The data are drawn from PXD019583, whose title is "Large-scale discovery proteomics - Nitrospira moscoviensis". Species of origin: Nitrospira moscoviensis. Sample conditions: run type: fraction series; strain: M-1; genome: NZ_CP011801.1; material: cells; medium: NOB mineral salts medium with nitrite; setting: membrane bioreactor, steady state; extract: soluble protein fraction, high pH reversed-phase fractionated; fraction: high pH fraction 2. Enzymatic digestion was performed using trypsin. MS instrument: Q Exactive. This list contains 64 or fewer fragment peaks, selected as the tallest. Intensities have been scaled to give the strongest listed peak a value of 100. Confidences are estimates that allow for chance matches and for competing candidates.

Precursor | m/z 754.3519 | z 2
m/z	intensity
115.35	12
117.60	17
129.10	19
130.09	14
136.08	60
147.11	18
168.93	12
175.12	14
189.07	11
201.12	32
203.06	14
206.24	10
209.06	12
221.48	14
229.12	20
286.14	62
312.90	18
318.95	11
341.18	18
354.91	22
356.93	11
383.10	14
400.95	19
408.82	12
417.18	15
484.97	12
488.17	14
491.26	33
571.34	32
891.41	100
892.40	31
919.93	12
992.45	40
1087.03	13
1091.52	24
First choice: VEGMVTPSTDQSTR
Reliability: confident, 99%
Not ruled out: none
Chemical formula: C60H102N18O25S
Theoretical neutral mass: 1506.6984 Da
Protein: Lipoprotein (NITMOv2_1165, A0A0K2G9E7)
Residues: 90-103
Taxon: Nitrospira moscoviensis
Neutral mass: 1506.689 Da
Interpreted peaks:
mz,ion
891.41,y8
286.14,b3
992.45,y9
491.26,y4
201.12,a2
1091.52,y10
229.12,b2
417.18,b4
175.12,y1
189.07,GM internal